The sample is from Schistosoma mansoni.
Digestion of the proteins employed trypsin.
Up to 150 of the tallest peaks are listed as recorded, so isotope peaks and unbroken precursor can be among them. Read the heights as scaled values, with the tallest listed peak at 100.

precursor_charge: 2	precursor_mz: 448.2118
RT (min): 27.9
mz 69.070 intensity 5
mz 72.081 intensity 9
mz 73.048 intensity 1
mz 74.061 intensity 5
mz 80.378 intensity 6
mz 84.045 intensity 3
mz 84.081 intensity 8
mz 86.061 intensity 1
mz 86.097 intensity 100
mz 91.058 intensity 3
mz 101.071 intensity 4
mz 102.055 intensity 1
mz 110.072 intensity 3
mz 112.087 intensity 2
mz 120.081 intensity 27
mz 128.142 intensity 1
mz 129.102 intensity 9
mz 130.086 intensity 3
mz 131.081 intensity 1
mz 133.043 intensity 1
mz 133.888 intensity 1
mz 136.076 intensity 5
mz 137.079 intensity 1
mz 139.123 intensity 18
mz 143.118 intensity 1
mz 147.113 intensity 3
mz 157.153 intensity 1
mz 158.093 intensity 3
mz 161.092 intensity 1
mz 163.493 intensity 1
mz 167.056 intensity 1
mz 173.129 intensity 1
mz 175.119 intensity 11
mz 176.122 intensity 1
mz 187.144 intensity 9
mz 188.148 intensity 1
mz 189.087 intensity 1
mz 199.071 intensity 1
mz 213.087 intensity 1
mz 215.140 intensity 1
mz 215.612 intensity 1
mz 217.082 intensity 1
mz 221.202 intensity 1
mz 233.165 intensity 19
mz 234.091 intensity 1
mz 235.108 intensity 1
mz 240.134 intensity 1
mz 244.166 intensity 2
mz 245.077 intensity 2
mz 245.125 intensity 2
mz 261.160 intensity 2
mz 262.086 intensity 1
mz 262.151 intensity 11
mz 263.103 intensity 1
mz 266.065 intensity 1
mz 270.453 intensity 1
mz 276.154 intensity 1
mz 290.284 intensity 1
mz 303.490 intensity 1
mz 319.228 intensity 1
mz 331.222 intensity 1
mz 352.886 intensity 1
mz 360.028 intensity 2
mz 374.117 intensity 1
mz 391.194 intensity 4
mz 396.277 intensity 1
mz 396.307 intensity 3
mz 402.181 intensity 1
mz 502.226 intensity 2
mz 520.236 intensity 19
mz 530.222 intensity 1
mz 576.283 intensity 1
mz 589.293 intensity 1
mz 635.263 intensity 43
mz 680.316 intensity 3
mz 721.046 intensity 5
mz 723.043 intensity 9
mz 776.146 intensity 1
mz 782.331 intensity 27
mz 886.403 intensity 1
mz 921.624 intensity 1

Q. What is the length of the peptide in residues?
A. Length: 7 residues.

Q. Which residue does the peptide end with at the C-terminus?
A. That is arginine (R).

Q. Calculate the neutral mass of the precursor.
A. That works out to 894.409 Da: (m/z − 1.00728) × 2.

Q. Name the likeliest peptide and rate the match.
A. IFDEESR 99%

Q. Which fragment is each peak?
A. 86.097 L/I immonium, 635.263 y(5), 120.081 F immonium, 782.331 y(6), 233.165 a(2), 520.236 y(4), 175.119 y(1), 262.151 y(2), 391.194 y(3), 84.045 E-H2O immonium, 158.093 y(1)-NH3, 112.087 R-NH3 immonium, 245.125 y(2)-NH3, 502.226 y(4)-H2O, 261.160 b(2), 245.077 internal DE, 263.103 internal FD, 102.055 E immonium, 374.117 internal DEE, 235.108 internal FD-CO, 217.082 internal ES, 189.087 internal ES-CO, 199.071 internal ES-H2O, 176.122 y(1) isotope

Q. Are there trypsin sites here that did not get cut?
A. Missed cleavages: none.

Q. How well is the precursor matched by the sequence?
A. The error is +0.8 ppm relative to the theoretical m/z of 448.2114.

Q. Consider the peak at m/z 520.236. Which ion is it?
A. What appears at m/z 520.236 is y(4), namely the last 4 residues (EESR), charge 1+.

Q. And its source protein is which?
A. Basement membrane-specific heparan sulfate proteoglycan core protein (A0A5K4F322), residues 6457 to 6463; it is shared, with other genes numbering 1.